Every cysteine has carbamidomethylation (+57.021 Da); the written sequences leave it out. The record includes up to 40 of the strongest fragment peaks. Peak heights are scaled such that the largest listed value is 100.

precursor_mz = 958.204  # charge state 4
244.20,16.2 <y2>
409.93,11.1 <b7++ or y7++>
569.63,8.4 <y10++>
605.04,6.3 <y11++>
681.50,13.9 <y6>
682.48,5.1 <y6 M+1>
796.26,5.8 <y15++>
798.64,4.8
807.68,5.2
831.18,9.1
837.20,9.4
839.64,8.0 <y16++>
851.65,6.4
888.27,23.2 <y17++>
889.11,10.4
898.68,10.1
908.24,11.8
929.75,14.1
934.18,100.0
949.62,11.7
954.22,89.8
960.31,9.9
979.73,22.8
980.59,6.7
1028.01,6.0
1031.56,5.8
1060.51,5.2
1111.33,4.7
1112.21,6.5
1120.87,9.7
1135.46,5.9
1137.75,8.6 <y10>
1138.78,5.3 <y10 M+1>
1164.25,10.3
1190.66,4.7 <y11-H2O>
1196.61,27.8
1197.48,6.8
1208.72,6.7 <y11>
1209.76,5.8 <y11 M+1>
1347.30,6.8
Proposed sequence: S[+79.9663]PQNSHSHSTPSSSVRPNSPSPTALAFGDHPIVQPK selected as M+1
How sure: 25%
Other contenders: SPQNSHSHST[+79.9663]PSSSVRPNSPSPTALAFGDHPIVQPK selected as M+1, 15%; SPQNSHSHSTPSSSVRPNS[+79.9663]PSPTALAFGDHPIVQPK selected as M+1, 15%; SPQNSHSHS[+79.9663]TPSSSVRPNSPSPTALAFGDHPIVQPK selected as M+1, 5%
Same sequence; the site is what is uncertain.

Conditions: organism=Homo sapiens. The sample: strain: HEK293T; material: cells; treatment: tandem affinity purification with SFB-TLK1 bait; extract: streptavidin and S-protein affinity purified complexes. Cleavage enzyme: trypsin. Note that the instrument was Orbitrap Fusion Lumos. Expect fragment mass errors of up to 0.5 m/z.